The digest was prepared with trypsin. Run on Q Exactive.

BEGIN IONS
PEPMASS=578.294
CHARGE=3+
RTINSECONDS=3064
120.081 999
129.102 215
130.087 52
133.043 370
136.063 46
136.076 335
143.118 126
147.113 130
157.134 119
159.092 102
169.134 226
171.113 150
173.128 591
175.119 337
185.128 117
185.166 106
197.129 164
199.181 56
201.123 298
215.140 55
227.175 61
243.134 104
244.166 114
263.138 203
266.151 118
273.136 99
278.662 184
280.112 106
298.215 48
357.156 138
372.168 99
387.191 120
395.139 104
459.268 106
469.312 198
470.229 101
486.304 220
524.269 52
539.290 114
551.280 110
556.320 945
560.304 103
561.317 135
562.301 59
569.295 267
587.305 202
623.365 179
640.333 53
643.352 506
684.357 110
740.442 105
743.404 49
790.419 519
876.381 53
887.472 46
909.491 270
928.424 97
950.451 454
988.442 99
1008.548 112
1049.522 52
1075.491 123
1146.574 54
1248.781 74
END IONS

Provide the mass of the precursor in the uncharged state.
That works out to 1731.860 Da: (m/z − 1.00728) × 3.

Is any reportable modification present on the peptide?
Yes, namely carbamidomethylation on C9.

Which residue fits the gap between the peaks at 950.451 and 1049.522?
Peak-to-peak difference 99.071; matches valine (V), residue mass 99.068.

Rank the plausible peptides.
- LGTDTVPVC(cam)FSPANVR [99%]

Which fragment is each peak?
[(120.08, "imm(F)"), (133.04, "imm(C(cam))"), (143.12, "a2+"), (169.13, "int VP-CO"), (171.11, "b2+"), (173.13, "int TV-CO"), (175.12, "y1+"), (197.13, "int VP"), (201.12, "int TV"), (244.17, "a3+"), (278.66, "y5++"), (387.19, "b4+"), (395.14, "int C(cam)FS"), (459.27, "y4+"), (470.23, "b5-H2O+"), (539.29, "y5-NH3+"), (556.32, "y5+"), (569.30, "b6-H2O+"), (587.31, "b6+"), (643.35, "y6+"), (684.36, "b7+"), (790.42, "y7+"), (950.45, "y8+"), (1049.52, "y9+"), (1146.57, "y10+")]